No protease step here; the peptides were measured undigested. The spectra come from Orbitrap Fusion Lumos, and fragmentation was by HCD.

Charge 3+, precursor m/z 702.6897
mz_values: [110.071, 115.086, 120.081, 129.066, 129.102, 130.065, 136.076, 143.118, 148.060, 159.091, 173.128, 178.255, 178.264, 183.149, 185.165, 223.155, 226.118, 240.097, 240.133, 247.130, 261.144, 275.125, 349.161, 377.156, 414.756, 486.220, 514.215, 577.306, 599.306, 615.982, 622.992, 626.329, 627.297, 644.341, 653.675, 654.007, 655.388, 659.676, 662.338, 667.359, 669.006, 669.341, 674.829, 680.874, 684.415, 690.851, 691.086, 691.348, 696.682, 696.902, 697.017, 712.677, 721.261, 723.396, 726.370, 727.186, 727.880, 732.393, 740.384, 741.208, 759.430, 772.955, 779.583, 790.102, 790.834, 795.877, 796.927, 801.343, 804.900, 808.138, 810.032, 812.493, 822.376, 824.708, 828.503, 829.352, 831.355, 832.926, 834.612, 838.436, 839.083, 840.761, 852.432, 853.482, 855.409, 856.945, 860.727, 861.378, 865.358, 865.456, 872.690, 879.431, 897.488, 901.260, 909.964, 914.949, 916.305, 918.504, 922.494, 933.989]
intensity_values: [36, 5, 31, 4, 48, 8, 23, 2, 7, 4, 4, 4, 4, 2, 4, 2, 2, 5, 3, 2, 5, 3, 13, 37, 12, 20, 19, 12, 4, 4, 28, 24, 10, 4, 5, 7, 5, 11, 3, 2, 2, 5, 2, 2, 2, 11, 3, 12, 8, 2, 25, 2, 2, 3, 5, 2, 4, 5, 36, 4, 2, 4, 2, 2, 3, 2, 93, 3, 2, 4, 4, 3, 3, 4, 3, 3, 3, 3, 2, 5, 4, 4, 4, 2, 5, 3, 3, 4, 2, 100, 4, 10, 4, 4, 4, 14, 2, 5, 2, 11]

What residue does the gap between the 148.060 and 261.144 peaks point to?
Here the gap is 113.084, a match for leucine or isoleucine (L/I) with its residue mass of 113.084.

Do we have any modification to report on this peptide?
Yes, this peptide carries cyclisation to pyroglutamate on the N-terminus.

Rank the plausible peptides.
[Gln->pyro-Glu]-QQHHLVEYMERRLAALE [99%]

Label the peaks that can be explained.
110.071  imm H
136.076  imm Y
148.060  y1
240.097  b2
247.130  internal HH-CO
261.144  y2
275.125  internal HH
349.161  a3
377.156  b3
414.756  y7^2
486.220  a4
514.215  b4
577.306  y14^3
599.306  a5
622.992  y15^3
626.329  y10^2
627.297  b5
690.851  y11^2
691.348  y11^2 13C
696.682  prec-H2O^3
697.017  prec-NH3^3
726.370  b6
740.384  y12^2
795.877  b12^2
796.927  y13^2
828.503  y7
852.432  b13^2
855.409  b7
856.945  y14-NH3^2
865.456  y14^2
879.431  b14-NH3^2
914.949  b15-NH3^2
933.989  y15^2